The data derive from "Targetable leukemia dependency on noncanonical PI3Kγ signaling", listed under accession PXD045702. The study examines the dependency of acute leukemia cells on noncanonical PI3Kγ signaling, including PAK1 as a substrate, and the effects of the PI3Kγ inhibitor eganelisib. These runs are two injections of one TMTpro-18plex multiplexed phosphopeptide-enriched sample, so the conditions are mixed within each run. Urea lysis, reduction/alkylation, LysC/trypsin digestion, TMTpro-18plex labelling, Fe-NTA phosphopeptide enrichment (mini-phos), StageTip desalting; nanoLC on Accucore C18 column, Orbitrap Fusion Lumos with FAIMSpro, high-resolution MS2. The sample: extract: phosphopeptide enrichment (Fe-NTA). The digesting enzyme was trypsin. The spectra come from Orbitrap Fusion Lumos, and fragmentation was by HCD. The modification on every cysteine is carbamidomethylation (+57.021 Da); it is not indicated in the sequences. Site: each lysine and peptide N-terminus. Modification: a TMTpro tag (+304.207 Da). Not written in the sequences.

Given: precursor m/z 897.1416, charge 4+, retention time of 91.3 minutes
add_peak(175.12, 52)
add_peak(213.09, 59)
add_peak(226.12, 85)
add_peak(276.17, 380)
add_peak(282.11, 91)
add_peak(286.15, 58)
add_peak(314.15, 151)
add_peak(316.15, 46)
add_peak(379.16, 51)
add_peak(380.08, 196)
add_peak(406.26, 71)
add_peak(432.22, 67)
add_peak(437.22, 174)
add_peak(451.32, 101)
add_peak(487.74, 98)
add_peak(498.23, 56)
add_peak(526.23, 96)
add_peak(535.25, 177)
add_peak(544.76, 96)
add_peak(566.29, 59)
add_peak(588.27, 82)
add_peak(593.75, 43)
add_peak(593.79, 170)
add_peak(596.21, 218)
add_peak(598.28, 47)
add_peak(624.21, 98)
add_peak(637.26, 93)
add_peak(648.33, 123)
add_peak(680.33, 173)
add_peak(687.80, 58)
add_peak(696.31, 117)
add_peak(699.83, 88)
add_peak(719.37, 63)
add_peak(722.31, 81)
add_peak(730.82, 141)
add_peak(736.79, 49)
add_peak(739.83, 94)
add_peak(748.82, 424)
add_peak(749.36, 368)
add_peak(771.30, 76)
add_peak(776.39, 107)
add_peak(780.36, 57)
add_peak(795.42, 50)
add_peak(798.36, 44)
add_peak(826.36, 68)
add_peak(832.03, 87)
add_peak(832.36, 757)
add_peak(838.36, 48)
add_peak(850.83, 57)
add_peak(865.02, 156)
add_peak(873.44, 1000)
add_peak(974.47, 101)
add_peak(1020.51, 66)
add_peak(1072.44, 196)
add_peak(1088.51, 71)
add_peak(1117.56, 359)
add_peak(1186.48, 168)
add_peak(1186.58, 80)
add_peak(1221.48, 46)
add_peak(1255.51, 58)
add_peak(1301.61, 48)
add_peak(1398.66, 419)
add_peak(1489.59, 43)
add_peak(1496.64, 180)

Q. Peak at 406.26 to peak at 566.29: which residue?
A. The difference is 160.03, which corresponds to cysteine (C) with carbamidomethylation, residue mass 160.03.

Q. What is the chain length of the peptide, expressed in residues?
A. Residue count: 30.

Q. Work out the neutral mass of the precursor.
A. 3584.537 Da, obtained as 4 × (m/z − 1.00728).

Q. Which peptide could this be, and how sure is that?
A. TCNS[+79.9663]PQNSTDSVSDIVPDS[+79.9663]PFPGALGSDTR
Estimated confidence: almost certain, 99%
Could also be: none close

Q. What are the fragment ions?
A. y9 at 873.44, y14++ at 748.82, y14-H3PO4 at 1398.66, y2 at 276.17, b4-H3PO4 at 749.36, y11 at 1117.56, internal PDS[+79.9663] at 380.08, b6 at 1072.44, y14 at 1496.64, y5 at 535.25, y9++ at 437.22, b3 at 680.33, y12-H3PO4++ at 593.79, b7 at 1186.48, y6 at 648.33, y8 at 776.39, b6-H3PO4 at 974.47, internal PDS[+79.9663]PF at 624.21, y14-H3PO4++ at 699.83, internal PQ at 226.12, y12-H3PO4 at 1186.58, b7-H3PO4 at 1088.51, b1 at 406.26, y10 at 1020.51, y7 at 719.37, b2 at 566.29, internal PD at 213.09, b8-H2O at 1255.51, y1 at 175.12, y13-H3PO4 at 1301.61, internal SDI at 316.15, y15++ at 798.36, b10 at 1489.59

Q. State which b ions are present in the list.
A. b1, b2, b3, b6, b7 and b10.

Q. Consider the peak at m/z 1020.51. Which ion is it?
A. m/z 1020.51 corresponds to y10, i.e. the last 10 residues (FPGALGSDTR), charge 1+.

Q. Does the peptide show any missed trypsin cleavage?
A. No, none.